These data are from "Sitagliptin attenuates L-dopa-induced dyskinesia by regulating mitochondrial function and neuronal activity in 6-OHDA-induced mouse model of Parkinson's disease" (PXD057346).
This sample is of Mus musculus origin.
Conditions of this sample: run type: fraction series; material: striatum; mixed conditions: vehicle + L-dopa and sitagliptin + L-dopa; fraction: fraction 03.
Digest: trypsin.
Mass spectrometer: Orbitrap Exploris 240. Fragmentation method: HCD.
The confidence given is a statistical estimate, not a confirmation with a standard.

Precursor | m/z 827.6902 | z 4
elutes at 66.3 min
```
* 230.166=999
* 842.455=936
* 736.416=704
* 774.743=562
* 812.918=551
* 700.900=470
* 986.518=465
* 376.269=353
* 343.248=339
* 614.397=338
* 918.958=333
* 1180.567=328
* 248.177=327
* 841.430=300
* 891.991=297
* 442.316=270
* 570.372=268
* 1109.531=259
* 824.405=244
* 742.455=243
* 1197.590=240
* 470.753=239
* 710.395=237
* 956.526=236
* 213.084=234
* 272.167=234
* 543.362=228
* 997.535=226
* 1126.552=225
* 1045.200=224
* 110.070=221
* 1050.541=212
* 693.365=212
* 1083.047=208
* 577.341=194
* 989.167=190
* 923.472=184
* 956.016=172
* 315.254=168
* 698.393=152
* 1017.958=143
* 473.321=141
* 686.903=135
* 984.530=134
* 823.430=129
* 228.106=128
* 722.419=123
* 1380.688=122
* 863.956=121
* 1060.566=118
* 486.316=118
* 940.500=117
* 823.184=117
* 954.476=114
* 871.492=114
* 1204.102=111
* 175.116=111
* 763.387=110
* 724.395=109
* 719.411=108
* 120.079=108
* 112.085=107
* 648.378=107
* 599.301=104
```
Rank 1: (+229.16)-IVTAQEN(+0.98)GK(+229.16)APDVQTVAGEVMGPQRPR
Confidence in the match: confident, 98%
Elemental formula: C136[13C]8H241N39[15N]2O45S
Theoretical neutral mass: 3306.7760 Da
Mass error: -13.4 ppm
Matched intensity: 75%
Backbone bonds with an ion: 19 of 26
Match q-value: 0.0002
Observed mass: 3306.732 Da
Order taken from the database: G8-K9, P11-D12, T15-V16, G18-E19, G22-R25
Marked peaks:
imm. R-NH3	112.085
y1	175.116
int. PD	213.084
whole tag	230.166
y2	272.167
a1	315.254
b1	343.248
b2	442.316
y8^2	470.753
int. GK(+229.16)A	486.316
b3	543.362
y11^2	599.301
b4	614.397
y6-NH3	693.365
b9^2	700.900
y6	710.395
b10^2	736.416
b5	742.455
y14^2	763.387
y20^3	774.743
y15^2	812.918
precursor-H2O^4	823.184
precursor-NH3^4	823.430
y7-NH3	824.405
y7	841.430
b12^2	842.455
b6	871.492
b13^2	891.991
y17^2	918.958
y8-NH3	923.472
y8	940.500
y18^2	954.476
b14^2	956.016
b7	986.518
y26^3	989.167
b15-H2O^2	997.535
y10-NH3	1109.531
y10	1126.552
y11-NH3	1180.567
y11	1197.590
y13-NH3	1380.688